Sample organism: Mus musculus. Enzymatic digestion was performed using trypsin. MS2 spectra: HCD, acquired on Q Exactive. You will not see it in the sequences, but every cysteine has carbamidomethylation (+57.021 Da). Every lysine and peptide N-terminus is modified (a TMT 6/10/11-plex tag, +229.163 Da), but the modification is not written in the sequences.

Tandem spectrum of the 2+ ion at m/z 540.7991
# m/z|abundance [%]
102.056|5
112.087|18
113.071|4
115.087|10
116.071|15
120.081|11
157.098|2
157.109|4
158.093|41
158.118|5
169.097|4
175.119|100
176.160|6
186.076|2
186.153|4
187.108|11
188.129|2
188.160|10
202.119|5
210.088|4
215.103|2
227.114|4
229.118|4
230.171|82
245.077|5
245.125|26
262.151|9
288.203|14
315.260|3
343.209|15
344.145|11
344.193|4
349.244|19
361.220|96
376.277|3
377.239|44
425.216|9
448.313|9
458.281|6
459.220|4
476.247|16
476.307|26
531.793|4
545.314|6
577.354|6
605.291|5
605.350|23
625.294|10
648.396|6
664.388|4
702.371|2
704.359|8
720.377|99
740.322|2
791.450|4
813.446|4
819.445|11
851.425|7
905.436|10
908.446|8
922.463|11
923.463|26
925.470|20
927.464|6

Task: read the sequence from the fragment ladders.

In neutral form, the 2+ precursor at m/z 540.7991 has a mass of 1079.584 Da.

Starting from water plus a proton (19.018), the y series reads from the C-terminus:
y1 175.119: +156.101 = R
y2 262.151: +87.032 = S
y3 361.220: +99.069 = V
y4 476.247: +115.027 = D
y5 605.291: +129.044 = E
y6 704.359: +99.068 = V
Difference between MH+ and the last y ion: 376.23 = F with the terminal +229.16

The b ladder begins at 1.007 (a proton) and is read from the N-terminus:
b1 377.239: +376.232 = F with the terminal +229.16
b2 476.307: +99.068 = V
b3 605.350: +129.043 = E
b4 720.377: +115.027 = D
b5 819.445: +99.068 = V
Beyond the last b ion, up to the whole peptide (MH+, less water): 243.14 = tentatively R + S, order unknown

Matched to FVEDVSR, 1079.581 Da calc.

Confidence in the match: 0.99
Peak labels: 175.12 (y1) | 720.38 (b4) | 361.22 (y3) | 230.17 (tag ion) | 377.24 (b1) | 158.09 (y1-17) | 476.31 (b2) | 245.13 (y2-17) | 605.35 (b3) | 349.24 (a1) | 112.09 (immonium R-17) | 476.25 (y4) | 343.21 (y3-18) | 819.45 (b5) | 344.15 (internal-VED) | 120.08 (immonium F) | 187.11 (internal-VS) | 448.31 (a2) | 262.15 (y2) | 704.36 (y6) | 577.35 (a3) | 605.29 (y5) | 245.08 (internal-ED) | 102.06 (immonium E) | 459.22 (y4-17) | 169.10 (internal-VS-18) | 344.19 (y3-17) | 229.12 (internal-VE) | 791.45 (a5) | 531.79 (precursor-18^2) | 157.11 (y1-18) | 215.10 (internal-DV) | 702.37 (b4-18)